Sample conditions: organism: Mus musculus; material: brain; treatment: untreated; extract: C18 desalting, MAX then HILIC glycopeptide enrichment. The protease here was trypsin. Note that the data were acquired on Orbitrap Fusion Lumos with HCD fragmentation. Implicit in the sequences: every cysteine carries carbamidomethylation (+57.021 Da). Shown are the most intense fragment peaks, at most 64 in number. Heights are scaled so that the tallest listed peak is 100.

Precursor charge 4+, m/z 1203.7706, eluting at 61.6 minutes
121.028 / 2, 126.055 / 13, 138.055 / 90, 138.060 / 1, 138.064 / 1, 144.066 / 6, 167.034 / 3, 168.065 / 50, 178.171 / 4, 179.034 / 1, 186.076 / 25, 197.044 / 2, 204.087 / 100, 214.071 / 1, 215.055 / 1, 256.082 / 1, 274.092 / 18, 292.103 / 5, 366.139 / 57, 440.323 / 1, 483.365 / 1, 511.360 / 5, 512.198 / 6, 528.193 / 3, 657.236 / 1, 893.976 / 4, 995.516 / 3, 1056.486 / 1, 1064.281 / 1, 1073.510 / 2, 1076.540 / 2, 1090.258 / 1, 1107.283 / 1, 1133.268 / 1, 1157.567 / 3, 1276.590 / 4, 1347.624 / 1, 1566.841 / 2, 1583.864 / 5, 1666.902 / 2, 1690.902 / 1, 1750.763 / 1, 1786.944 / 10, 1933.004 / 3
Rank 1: not identified